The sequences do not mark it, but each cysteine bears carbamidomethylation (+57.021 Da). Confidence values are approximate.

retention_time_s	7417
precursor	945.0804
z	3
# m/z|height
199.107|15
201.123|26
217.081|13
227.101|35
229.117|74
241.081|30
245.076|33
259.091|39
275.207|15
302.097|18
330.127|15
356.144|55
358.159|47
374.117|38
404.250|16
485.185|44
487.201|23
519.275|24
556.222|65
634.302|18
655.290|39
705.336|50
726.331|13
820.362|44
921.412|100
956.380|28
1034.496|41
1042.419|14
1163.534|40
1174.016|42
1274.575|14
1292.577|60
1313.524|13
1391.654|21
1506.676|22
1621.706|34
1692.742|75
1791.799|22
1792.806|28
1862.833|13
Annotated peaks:
ion	m/z
y2+ +KK	275.207
y3+ +E	404.250
y4+ +D	519.275
y5+ +D	634.302
y6+ +A	705.336
y7+ +D	820.362
y8+ +T	921.412
y9+ +I	1034.496
y10+ +E	1163.534
y11+ +E	1292.577
y12+ +V	1391.654
y13+ +D	1506.676
y14+ +D	1621.706
y15+ +A	1692.742
y16+ +V	1791.799
y17+ +A	1862.833
y21++	1174.016
b2+ +ID	229.117
b3+ +E	358.159
b4+ +E	487.201
b9+	1042.419
y11-H2O+	1274.575
a2+	201.123
EP-CO internal	199.107
TD internal	217.081
EP internal	227.101
EE-H2O internal	241.081
DE internal	245.076
EE internal	259.091
ADD internal	302.097
EEA internal	330.127
EEP internal	356.144
DEE internal	374.117
EEPE internal	485.185
PEEEA internal	556.222
PEEEAV internal	655.290
y16+ M+1	1792.806
Candidate peptides:
- IDEEPEEEAVADDVEEITDADDEKK (confidence 0.99)
Modifications: none | Chemical formula: C116H181N27O55 | Calculated monoisotopic mass: 2832.2196 Da | Matched intensity: 96% | Bonds covered: 19 of 24 | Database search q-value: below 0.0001 | Protein: HSP90B (MEDL_30224, A0A8S3SEB5) | Organism: Mytilus edulis | Measured neutral mass: 2832.219 Da | Stretches of unproven order: I1-D2, P5-E8

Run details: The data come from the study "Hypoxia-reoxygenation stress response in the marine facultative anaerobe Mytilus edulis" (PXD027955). The biological source of the sample is Mytilus edulis. Conditions of this sample: material: digestive gland mitochondria; extract: phosphoprotein enrichment; treatment: normoxic control. Cleavage enzyme: trypsin. The experiment used Q Exactive as its mass spectrometer.